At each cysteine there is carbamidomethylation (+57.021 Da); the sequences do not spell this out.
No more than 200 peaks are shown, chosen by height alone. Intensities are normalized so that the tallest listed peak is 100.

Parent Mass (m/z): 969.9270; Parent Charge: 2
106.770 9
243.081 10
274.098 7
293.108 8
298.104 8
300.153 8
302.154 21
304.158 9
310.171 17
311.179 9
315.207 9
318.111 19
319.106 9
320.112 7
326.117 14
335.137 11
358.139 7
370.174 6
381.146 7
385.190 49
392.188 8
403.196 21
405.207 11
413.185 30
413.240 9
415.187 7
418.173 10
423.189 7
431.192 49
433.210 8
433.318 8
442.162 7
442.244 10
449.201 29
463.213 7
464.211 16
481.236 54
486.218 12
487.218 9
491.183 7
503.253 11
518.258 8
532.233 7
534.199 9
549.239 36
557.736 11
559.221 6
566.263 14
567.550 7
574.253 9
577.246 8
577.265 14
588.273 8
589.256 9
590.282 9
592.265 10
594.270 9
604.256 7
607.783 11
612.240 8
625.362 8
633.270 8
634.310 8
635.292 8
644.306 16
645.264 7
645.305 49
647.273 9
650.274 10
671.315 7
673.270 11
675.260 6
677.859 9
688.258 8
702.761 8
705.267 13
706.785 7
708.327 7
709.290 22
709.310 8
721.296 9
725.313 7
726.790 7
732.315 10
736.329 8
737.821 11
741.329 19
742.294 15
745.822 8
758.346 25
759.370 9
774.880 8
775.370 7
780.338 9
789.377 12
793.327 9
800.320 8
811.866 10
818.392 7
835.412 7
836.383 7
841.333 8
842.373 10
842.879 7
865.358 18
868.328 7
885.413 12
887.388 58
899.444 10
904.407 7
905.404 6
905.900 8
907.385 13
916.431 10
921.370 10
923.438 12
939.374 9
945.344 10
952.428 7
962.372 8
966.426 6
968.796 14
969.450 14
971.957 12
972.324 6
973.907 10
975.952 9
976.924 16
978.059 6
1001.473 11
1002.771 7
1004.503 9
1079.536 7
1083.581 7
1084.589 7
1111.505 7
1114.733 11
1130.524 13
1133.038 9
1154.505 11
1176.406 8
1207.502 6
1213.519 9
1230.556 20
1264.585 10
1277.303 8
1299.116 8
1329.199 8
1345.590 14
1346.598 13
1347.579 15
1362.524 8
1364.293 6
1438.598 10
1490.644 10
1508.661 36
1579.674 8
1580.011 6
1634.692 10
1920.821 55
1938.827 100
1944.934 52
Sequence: EMGIYDTELENYGNYK, secure, 99%
PTMs: none
Chemical formula: C85H123N19O31S
Explained intensity: 32%
Bond coverage: 10 of 15
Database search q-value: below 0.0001
From protein: C-1-tetrahydrofolate synthase, mitochondrial (ade9, O43007)
Position in protein: 362-377
Neutral mass: 1937.839 Da
Residues the ladder does not order: E1-G3, T7-E8, G13-N14, Y15-K16
Marked peaks: 1938.83: prec, 887.39: y7, 481.24: y4, 431.19: b4, 1508.66: y12, 413.19: b4-H2O, 449.20: int GIYD, 758.35: y6, 709.29: b6, 302.15: int MGI, 1230.56: y10, 318.11: b3, 741.33: y6-NH3, 310.17: y2, 644.31: y5, 464.21: y4-NH3, 1345.59: y11, 566.26: a5, 1346.60: y11 M+1, 486.22: int ELEN, 335.14: int NYG, 921.37: b8-H2O, 1490.64: y12-H2O, 243.08: b2-H2O, 594.27: b5, 939.37: b8, 1213.52: y10-NH3, 745.82: y12-H2O^2+, 1111.51: y9-H2O

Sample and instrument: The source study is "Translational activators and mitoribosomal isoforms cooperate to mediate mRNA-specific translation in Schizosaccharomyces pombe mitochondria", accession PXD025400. The sample was prepared from Schizosaccharomyces pombe 927. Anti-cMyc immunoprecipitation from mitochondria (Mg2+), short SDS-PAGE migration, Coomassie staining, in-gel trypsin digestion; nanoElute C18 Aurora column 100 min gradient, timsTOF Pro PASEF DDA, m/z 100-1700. Sample details: material: mitochondria; extract: anti-cMyc immunoprecipitate. Protein cleavage by trypsin. Recorded on timsTOF Pro.